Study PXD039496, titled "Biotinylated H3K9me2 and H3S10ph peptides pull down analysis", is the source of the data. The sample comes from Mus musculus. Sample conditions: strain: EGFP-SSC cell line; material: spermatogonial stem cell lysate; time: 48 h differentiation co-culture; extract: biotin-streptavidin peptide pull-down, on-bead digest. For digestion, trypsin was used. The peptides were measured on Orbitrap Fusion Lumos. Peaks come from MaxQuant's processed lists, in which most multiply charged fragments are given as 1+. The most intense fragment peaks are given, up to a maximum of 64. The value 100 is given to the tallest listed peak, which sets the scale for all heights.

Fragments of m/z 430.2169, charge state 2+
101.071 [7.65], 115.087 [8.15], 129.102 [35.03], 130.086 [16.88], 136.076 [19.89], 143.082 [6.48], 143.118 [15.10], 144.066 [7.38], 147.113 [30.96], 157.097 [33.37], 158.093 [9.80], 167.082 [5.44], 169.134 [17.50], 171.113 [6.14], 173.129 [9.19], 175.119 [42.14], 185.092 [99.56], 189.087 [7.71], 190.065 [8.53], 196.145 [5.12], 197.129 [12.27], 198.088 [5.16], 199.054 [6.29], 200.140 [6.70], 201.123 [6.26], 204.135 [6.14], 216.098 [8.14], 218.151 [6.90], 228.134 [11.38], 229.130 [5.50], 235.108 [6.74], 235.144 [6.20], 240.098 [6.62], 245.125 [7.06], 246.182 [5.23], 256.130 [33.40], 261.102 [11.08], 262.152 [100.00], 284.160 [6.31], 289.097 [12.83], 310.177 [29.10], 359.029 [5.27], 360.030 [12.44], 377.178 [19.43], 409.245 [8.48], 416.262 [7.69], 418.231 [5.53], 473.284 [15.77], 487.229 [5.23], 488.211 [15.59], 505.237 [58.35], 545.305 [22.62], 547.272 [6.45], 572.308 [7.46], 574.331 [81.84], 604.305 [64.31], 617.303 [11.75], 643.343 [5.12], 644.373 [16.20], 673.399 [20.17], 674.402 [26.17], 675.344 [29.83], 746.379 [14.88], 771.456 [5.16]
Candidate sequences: {"[Acetyl]-AAAVQDSR": "99%"}
Elemental formula: C34H58N12O14
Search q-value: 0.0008
Source protein: RRP15-like protein (Rrp15, Q9CYX7)
Taxon: Mus musculus
Fragment annotation:
m/z 175.119: y1
m/z 262.152: y2
m/z 377.178: y3
m/z 505.237: y4
m/z 604.305: y5
m/z 675.344: y6
m/z 746.379: y7
m/z 185.092: b2
m/z 256.130: b3
m/z 158.093: y1-NH3
m/z 245.125: y2-NH3
m/z 487.229: y4-H2O
m/z 488.211: y4-NH3
m/z 167.082: b2-H2O
m/z 157.097: a2
m/z 228.134: a3
m/z 115.087: internal-AA-CO
m/z 143.082: internal-AA
m/z 143.118: internal-AV-CO
m/z 171.113: internal-AV
m/z 101.071: imm(Q)